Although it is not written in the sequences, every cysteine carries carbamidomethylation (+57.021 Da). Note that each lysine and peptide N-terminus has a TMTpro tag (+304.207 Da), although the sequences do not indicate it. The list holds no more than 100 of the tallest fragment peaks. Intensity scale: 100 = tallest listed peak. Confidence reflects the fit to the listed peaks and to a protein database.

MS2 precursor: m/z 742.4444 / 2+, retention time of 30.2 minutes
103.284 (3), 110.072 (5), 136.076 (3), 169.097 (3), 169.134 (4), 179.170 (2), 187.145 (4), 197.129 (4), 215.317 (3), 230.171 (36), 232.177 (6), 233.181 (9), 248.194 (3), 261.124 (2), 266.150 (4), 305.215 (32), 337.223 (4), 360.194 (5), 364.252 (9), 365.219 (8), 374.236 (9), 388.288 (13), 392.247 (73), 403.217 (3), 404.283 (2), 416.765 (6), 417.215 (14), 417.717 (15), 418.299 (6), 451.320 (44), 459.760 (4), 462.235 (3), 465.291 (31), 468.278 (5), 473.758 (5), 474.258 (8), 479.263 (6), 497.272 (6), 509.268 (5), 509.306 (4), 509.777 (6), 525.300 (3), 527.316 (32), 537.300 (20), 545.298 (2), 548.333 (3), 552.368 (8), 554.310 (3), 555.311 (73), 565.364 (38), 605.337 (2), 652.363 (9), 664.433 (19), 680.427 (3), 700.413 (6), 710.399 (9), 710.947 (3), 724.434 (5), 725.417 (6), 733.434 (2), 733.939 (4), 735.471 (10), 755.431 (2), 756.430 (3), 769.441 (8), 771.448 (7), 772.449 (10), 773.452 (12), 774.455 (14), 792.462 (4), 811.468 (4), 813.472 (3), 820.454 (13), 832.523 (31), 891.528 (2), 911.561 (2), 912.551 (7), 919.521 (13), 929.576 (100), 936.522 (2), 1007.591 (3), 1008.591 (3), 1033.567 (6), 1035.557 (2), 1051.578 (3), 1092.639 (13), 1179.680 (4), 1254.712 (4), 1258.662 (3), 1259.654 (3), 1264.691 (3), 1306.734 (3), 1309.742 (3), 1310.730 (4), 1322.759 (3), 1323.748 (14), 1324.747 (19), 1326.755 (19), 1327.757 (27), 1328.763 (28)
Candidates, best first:
- SYPPAVNK (99%)
Modifications: only the fixed ones | Formula: C56[13C]14H112N12[15N]4O18 | Error: +3.4 ppm | Explained intensity: 57% | Backbone bonds with an ion: 7 of 7 | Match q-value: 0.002 | Protein match: Isoform 2 of NADH dehydrogenase [ubiquinone] flavoprotein 3, mitochondrial (NDUFV3, P56181-2) | Organism: Homo sapiens | Neutral mass: 1482.874 Da | Cleavage: one end was not made by the enzyme
Matched peaks:
y1	451.320
y2	565.364
y3	664.433
y4	735.471
y5	832.523
y5(2+)	416.765
y6	929.576
y6(2+)	465.291
y7	1092.639
b1	392.247
b2	555.311
b3	652.363
b5	820.454
b6	919.521
b7	1033.567
y2-NH3	548.333
y6-NH3	912.551
b2-H2O	537.300
a1	364.252
a2	527.316
a5	792.462
a6	891.528
prec-H2O(2+)	733.434
int. PA	169.097
int. YP	261.124
int. PPA	266.150
int. PPAV	365.219
int. PPAVN	479.263
imm. Y	136.076
cleaved tag	305.215
prec-H2O(2+) 13C	733.939

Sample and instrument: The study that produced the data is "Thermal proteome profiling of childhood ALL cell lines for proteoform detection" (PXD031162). Taxon: Homo sapiens. Sample conditions: material: cells; health: childhood B cell precursor acute lymphoblastic leukemia; extract: soluble protein after heat treatment; fraction: 56. Digestion: trypsin. Fragmentation: HCD; instrument: Q Exactive HF.